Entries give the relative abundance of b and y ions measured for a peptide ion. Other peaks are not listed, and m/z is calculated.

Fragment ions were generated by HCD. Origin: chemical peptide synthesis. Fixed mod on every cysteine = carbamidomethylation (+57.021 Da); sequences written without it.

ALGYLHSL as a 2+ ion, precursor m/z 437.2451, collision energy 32
110.071 / 8198 = Imm-H
132.102 / 1300 = y1
185.128 / 4299 = b2
219.134 / 700 = y2
242.150 / 900 = b3
356.193 / 10000 = y3
469.277 / 2100 = y4
632.340 / 1000 = y5
689.362 / 9399 = y6
802.446 / 500 = y7

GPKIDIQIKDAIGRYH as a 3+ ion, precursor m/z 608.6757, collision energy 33
155.081 / 2600 = b2
156.077 / 10000 = y1
283.176 / 2400 = b3
319.140 / 800 = y2
323.177 / 200 = y5++
358.696 / 300 = y6++
376.719 / 500 = b7++
396.261 / 2500 = b4
416.209 / 300 = y7++
475.241 / 200 = y3
480.257 / 1300 = y8++
511.287 / 2600 = b5
532.263 / 3501 = y4
536.799 / 800 = y9++
554.822 / 1000 = b10++
590.340 / 500 = b11++
600.828 / 400 = y10++
624.372 / 2600 = b6
645.347 / 2500 = y5
657.370 / 1600 = y11++
714.883 / 2400 = y12++
716.384 / 5098 = y6
752.430 / 2500 = b7
753.444 / 800 = b14++
771.425 / 2600 = y13++
831.411 / 8198 = y7
835.473 / 2300 = y14++
865.514 / 1200 = b8
959.506 / 4099 = y8
1072.590 / 1600 = y9
1200.648 / 400 = y10

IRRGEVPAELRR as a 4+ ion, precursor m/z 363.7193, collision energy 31
175.119 / 2600 = y1
213.650 / 400 = b3++
222.656 / 10000 = y3++
247.817 / 500 = y6+++
270.192 / 300 = b2
306.682 / 2400 = b5++
322.696 / 400 = y5++
331.220 / 100 = y2
356.217 / 3301 = b6++
371.222 / 5498 = y6++
394.895 / 500 = y10+++
404.743 / 700 = b7++
420.756 / 800 = y7++
426.586 / 600 = b11+++
440.262 / 2200 = b8++
444.304 / 200 = y3
485.277 / 100 = y8++
504.783 / 4500 = b9++
513.788 / 400 = y9++
561.325 / 100 = b10++
644.384 / 100 = y5

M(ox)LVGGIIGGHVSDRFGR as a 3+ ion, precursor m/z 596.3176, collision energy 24
261.127 / 2500 = b2
268.159 / 200 = y4++
360.195 / 2900 = b3
417.217 / 200 = b4
535.310 / 200 = y4
544.273 / 700 = y10++
569.308 / 100 = b12++
587.322 / 400 = b6
600.815 / 1300 = y11++
657.357 / 400 = y12++
685.868 / 1400 = y13++
714.379 / 10000 = y14++
763.913 / 7300 = y15++
820.455 / 500 = y16++

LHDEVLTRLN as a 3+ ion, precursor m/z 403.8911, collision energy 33
133.061 / 1300 = y1
246.145 / 500 = y2
248.114 / 200 = b4++
251.150 / 4199 = b2
252.150 / 500 = y4++
308.692 / 100 = y5++
366.177 / 3000 = b3
402.246 / 1000 = y3
482.764 / 200 = b8++
495.220 / 6099 = b4
503.294 / 10000 = y4
594.288 / 2800 = b5
616.378 / 3401 = y5

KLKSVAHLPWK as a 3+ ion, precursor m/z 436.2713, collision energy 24
147.113 / 3101 = y1
242.186 / 1000 = b2
272.168 / 300 = y4++
333.192 / 1100 = y2
340.698 / 3301 = y5++
376.216 / 1000 = y6++
382.742 / 4900 = b7++
430.245 / 9902 = y3
439.285 / 5898 = b8++
469.266 / 1600 = y8++
487.811 / 1000 = b9++
533.314 / 6099 = y9++
543.329 / 3999 = y4
580.851 / 5200 = b10++
589.856 / 10000 = y10++
627.419 / 1300 = b6
680.388 / 1801 = y5
751.425 / 1100 = y6
764.478 / 700 = b7
877.562 / 1300 = b8
937.525 / 1600 = y8

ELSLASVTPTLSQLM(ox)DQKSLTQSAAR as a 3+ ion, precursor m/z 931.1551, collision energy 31
175.119 / 1809 = y1
243.134 / 2874 = b2
246.156 / 638 = y2
317.193 / 851 = y3
330.166 / 3191 = b3
404.225 / 1595 = y4
443.250 / 851 = b4
514.287 / 745 = b5
532.284 / 1277 = y5
545.304 / 319 = y10++
601.319 / 532 = b6
633.331 / 2554 = y6
732.877 / 319 = y13++
746.416 / 1489 = y7
796.907 / 532 = y14++
801.435 / 638 = b8
833.448 / 4148 = y8
840.423 / 2128 = y15++
896.965 / 1170 = y16++
947.489 / 1170 = y17++
961.543 / 2234 = y9
996.015 / 10000 = y18++
1046.539 / 5747 = y19++
1089.601 / 3723 = y10
1096.073 / 2340 = y20++
1139.589 / 2979 = y21++
1175.108 / 2446 = y22++
1204.628 / 1915 = y11
1231.650 / 319 = y23++
1351.663 / 1702 = y12
1464.748 / 745 = y13
1592.806 / 638 = y14
1679.838 / 1064 = y15

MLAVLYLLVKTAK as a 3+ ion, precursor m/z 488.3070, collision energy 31
147.113 / 2700 = y1
245.132 / 5498 = b2
316.169 / 3201 = b3
319.198 / 1899 = y3
386.768 / 1200 = y7++
447.293 / 2000 = y4
468.300 / 3201 = y8++
524.842 / 4399 = y9++
546.361 / 3501 = y5
574.376 / 3501 = y10++
609.895 / 6499 = y11++
659.445 / 6899 = y6
666.437 / 2900 = y12++
772.529 / 8101 = y7
935.592 / 10000 = y8
1048.677 / 5000 = y9
1147.745 / 900 = y10

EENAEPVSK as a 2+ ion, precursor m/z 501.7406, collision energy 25
147.113 / 600 = y1
234.145 / 2000 = y2
259.092 / 1500 = b2
333.213 / 400 = y3
372.698 / 1500 = y7++
373.135 / 300 = b3
430.266 / 10000 = y4
437.219 / 100 = y8++
444.173 / 300 = b4
559.309 / 3701 = y5
573.215 / 300 = b5
630.346 / 2300 = y6
744.389 / 3601 = y7